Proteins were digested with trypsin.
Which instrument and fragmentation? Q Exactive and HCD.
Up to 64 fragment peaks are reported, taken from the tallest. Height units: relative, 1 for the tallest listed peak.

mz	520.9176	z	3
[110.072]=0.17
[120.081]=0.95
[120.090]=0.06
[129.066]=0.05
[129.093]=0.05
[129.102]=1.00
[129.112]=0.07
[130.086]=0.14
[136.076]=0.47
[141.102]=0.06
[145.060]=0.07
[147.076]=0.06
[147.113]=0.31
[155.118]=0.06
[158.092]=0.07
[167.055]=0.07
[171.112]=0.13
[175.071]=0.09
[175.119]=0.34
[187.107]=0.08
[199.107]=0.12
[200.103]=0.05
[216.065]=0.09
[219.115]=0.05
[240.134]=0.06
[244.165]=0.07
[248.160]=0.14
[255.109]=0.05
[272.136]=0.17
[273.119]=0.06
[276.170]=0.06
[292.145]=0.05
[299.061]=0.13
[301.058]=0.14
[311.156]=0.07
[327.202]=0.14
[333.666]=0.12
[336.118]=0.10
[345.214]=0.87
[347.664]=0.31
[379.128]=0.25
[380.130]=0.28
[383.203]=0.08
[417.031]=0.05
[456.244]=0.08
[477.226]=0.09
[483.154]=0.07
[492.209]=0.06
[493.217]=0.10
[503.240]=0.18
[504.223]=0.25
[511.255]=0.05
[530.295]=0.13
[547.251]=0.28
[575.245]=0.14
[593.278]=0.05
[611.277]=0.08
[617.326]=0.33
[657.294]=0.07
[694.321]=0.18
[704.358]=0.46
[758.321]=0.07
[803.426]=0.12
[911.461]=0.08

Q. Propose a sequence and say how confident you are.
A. FKDGYM(ox)VSSGQPTK - 0.99

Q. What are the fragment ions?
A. [(120.08, "imm. F"), (129.10, "y1-18"), (130.09, "y1-17"), (136.08, "imm. Y"), (145.06, "int(SG)"), (147.08, "int(SS-28)"), (147.11, "y1"), (171.11, "int(PT-28)"), (175.07, "int(SS)"), (187.11, "int(VS)"), (199.11, "int(PT)"), (248.16, "y2"), (255.11, "int(SGQ-18)"), (273.12, "int(SGQ)"), (276.17, "b2"), (327.20, "y3-18"), (336.12, "int(DGY)"), (345.21, "y3"), (456.24, "y4-17"), (483.15, "int(DGYM(ox))"), (530.30, "y5"), (593.28, "b5-18"), (611.28, "b5"), (617.33, "y6"), (657.29, "b12^2+"), (694.32, "b6-64"), (704.36, "y7"), (758.32, "b6"), (803.43, "y8")]

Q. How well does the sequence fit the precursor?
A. Calculation gives m/z 520.9169, hence an error of +1.3 ppm.